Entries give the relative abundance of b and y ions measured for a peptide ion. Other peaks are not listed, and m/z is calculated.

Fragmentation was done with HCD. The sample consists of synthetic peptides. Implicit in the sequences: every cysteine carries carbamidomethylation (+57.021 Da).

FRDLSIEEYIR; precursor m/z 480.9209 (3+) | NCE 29
175.119 29 y1
226.137 3 y3²⁺
288.203 17 y2
304.177 1 b2
310.164 5 b5²⁺
419.204 7 b3
451.266 47 y3
532.288 10 b4
580.309 75 y4
619.320 100 b5
709.352 94 y5
732.404 40 b6
822.436 7 y6
861.446 14 b7
990.489 6 b8

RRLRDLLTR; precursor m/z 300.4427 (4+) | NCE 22
157.108 2 b2²⁺
175.119 7 y1
194.803 3 b4³⁺
233.145 100 b5³⁺
270.840 5 b6³⁺
276.167 36 y2
296.187 11 y7³⁺
308.535 3 b7³⁺
342.217 3 b8³⁺
348.221 15 y8³⁺
349.214 2 b5²⁺
389.251 12 y3
405.756 1 b6²⁺
443.777 4 y7²⁺
502.335 36 y4

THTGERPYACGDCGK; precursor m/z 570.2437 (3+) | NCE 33
147.113 6 y1
204.134 9 y2
239.114 57 b2
340.162 5 b3
341.667 1 b6²⁺
364.165 21 y3
479.192 1 y4
536.213 4 y5
592.253 2 y10²⁺
656.774 1 y11²⁺
673.283 4 b12²⁺
685.285 29 y12²⁺
696.244 5 y6
735.809 100 y13²⁺
767.281 4 y7
781.809 1 b14²⁺
804.338 2 y14²⁺
1027.397 5 y9

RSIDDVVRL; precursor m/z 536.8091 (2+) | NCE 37
132.102 4 y1
244.140 3 b2
288.203 5 y2
294.143 1 b5²⁺
357.224 3 b3
387.271 3 y3
471.262 26 b8²⁺
472.251 65 b4
486.340 47 y4
587.278 100 b5
601.367 29 y5
686.347 46 b6
716.394 16 y6
785.415 22 b7
829.478 10 y7
916.510 24 y8

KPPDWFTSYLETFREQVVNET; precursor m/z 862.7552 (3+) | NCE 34
120.066 47 y1
226.155 42 b2
249.108 15 y2
363.151 32 y3
438.235 27 b4
462.219 11 y4
561.283 5 y9²⁺
624.314 13 b5
771.382 12 b6
872.430 14 b7
884.938 9 b14²⁺
949.460 84 b15²⁺
959.462 24 b8
974.490 14 y8
1013.489 100 b16²⁺
1063.023 91 b17²⁺
1112.557 62 b18²⁺
1121.559 9 y9
1122.526 40 b9
1169.579 24 b19²⁺
1222.606 8 y10
1235.609 14 b10
1351.649 7 y11
1364.652 9 b11

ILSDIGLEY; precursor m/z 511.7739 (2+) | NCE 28
182.081 100 y1
227.175 14 b2
311.124 6 y2
429.234 12 b4
542.318 6 b5
599.340 27 b6
712.424 8 b7
841.467 10 b8
909.456 6 y8

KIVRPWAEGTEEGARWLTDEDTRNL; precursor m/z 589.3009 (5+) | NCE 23
132.102 54 y1
246.145 5 y2
252.150 3 y4²⁺
309.664 8 y5²⁺
374.185 5 y6²⁺
402.246 17 y3
431.699 8 y7²⁺
466.245 5 b12³⁺
485.253 5 b13³⁺
497.251 5 y12³⁺
503.294 61 y4
519.298 12 b9²⁺
560.965 15 b15³⁺
569.822 39 b10²⁺
618.321 100 y5
622.992 53 b16³⁺
634.343 59 b11²⁺
660.687 71 b17³⁺
694.369 68 b18³⁺
698.865 20 b12²⁺
727.375 24 b13²⁺
732.711 81 b19³⁺
747.363 32 y6
762.894 7 b14²⁺
773.884 36 y13²⁺
775.726 10 b20³⁺
838.405 12 y14²⁺
862.390 27 y7
933.984 14 b16²⁺
1046.483 7 y18²⁺

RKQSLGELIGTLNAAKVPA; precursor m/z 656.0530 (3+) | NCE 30
187.108 100 y2
286.176 6 y3
392.240 2 y8²⁺
400.225 7 b7²⁺
413.262 2 b3
414.271 3 y4
442.764 17 y9²⁺
456.767 29 b8²⁺
471.274 2 y10²⁺
513.309 12 b9²⁺
527.816 2 y11²⁺
541.819 3 b10²⁺
556.345 3 y6
592.343 7 b11²⁺
613.378 3 b5
648.880 3 y13²⁺
670.388 7 y7
705.907 6 b13²⁺
741.425 9 b14²⁺
776.944 9 b15²⁺
777.448 7 y16²⁺
783.472 2 y8
799.442 8 b7
840.991 11 b16²⁺
841.478 11 y17²⁺
884.520 3 y9
890.526 29 b17²⁺
912.526 11 b8
941.541 5 y10
1025.610 5 b9
1054.625 1 y11
1082.632 2 b10
1183.679 2 b11
1296.752 1 y13

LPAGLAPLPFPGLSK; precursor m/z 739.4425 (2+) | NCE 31
147.113 7 y1
211.144 21 b2
234.145 9 y2
282.181 12 b3
339.203 54 b4
347.229 2 y3
373.216 2 y7²⁺
404.250 2 y4
452.287 20 b5
501.303 64 y5
513.803 2 y10²⁺
523.324 27 b6
620.377 5 b7
648.372 3 y6
682.900 17 y14²⁺
733.461 6 b8
745.424 61 y7
858.508 6 y8
955.561 100 y9
977.582 7 b10
1026.598 48 y10
1131.656 3 b12
1139.682 5 y11
1196.704 15 y12
1244.740 2 b13
1267.741 16 y13
1364.794 2 y14

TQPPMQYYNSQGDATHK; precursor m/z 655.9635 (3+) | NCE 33
147.113 3 y1
230.114 43 b2
284.172 16 y2
385.219 6 y3
422.201 2 y8²⁺
456.257 13 y4
571.283 4 y5
628.305 22 y6
683.318 3 b6
756.363 5 y7
820.362 11 y14²⁺
843.396 12 y8
846.381 4 b7
868.888 100 y15²⁺
957.438 12 y9
1120.502 8 y10
1283.565 7 y11
1411.624 2 y12

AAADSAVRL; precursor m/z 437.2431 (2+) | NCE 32
143.081 73 b2
214.119 8 b3
288.203 7 y2
329.146 2 b4
387.271 16 y3
458.309 20 y4
545.341 91 y5
660.367 81 y6
731.405 100 y7
802.442 16 y8

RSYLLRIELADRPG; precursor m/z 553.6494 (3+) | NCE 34
173.092 64 y2
244.140 1 b2
317.190 4 b5²⁺
329.193 47 y3
395.240 41 b6²⁺
407.204 11 b3
444.220 9 y4
451.782 3 b7²⁺
513.788 4 y9²⁺
515.257 36 y5
516.303 28 b8²⁺
520.288 35 b4
570.330 5 y10²⁺
572.846 14 b9²⁺
608.364 20 b10²⁺
626.872 7 y11²⁺
628.341 42 y6
633.372 16 b5
665.878 100 b11²⁺
708.404 23 y12²⁺
743.928 5 b12²⁺
751.920 38 y13²⁺
757.384 30 y7
870.468 24 y8

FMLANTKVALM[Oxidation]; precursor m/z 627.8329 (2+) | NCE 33
166.053 59 y1
279.116 100 b2
350.174 6 y3
392.200 25 b3
449.243 7 y4
463.237 4 b4
488.778 2 y9²⁺
577.338 13 y5
678.385 16 y6
792.428 29 y7
806.423 2 b7
863.466 42 y8
905.491 4 b8
976.550 33 y9
1089.613 2 b10
1107.590 2 y10

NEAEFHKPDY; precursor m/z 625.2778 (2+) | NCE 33
182.081 9 y1
244.093 100 b2
297.108 12 y2
315.130 41 b3
330.161 4 y5²⁺
394.161 62 y3
403.695 11 y6²⁺
444.173 19 b4
468.217 5 y7²⁺
503.735 31 y8²⁺
522.256 66 y4
534.741 11 b9²⁺
568.256 14 y9²⁺
591.241 3 b5
659.315 29 y5
728.300 11 b6
806.383 24 y6
856.395 21 b7
935.426 20 y7
1006.463 35 y8
1135.505 3 y9